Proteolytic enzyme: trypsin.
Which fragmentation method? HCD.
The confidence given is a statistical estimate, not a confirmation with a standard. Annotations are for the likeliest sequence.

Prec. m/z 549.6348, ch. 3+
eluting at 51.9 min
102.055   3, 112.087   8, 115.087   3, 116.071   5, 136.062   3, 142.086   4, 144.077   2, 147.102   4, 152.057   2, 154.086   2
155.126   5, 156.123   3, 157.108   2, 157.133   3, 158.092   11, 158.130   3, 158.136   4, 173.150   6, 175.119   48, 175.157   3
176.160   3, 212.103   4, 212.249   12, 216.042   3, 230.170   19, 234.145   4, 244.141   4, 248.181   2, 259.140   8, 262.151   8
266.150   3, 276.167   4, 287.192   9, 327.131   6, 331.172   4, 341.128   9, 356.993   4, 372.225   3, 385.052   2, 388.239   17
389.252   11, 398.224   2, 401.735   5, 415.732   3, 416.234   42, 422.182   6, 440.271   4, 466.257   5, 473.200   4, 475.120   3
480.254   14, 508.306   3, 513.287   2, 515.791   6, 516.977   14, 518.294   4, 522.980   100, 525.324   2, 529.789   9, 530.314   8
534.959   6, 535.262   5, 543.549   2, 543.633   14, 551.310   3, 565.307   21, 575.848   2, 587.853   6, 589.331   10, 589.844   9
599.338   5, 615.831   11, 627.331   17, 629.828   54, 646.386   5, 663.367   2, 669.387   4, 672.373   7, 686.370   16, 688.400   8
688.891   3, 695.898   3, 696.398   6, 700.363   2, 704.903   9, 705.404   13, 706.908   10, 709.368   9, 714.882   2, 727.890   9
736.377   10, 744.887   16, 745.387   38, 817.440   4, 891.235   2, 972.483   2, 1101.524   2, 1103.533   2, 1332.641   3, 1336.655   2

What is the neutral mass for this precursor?
It comes to 1645.883 Da, via (m/z − 1.00728) × 3.

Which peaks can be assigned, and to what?
102.055 imm E
112.087 imm R-NH3
157.108 y1-H2O
158.092 y1-NH3
175.119 y1
216.042 imm Y(ph)
230.170 tag ion
259.140 y2-NH3
276.167 y2
372.225 y3-NH3
389.252 y3
415.732 b2 2+
473.200 b1
480.254 b3 2+
516.977 p-H3PO4 3+
518.294 y4
529.789 b4 2+
543.633 p-H2O 3+
565.307 b5 2+
587.853 y8 2+
589.331 y5
629.828 b6 2+
686.370 b7 2+
688.400 y6
727.890 b8-H2O 2+
817.440 y7

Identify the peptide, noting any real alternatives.
(+229.16)-Y(+79.97)K(+229.16)EVAELTR - near certain

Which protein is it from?
Spectrin beta chain, non-erythrocytic 1 (SPTBN1, Q01082), residues 831 to 839.

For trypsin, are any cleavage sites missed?
After K2; 1 in total.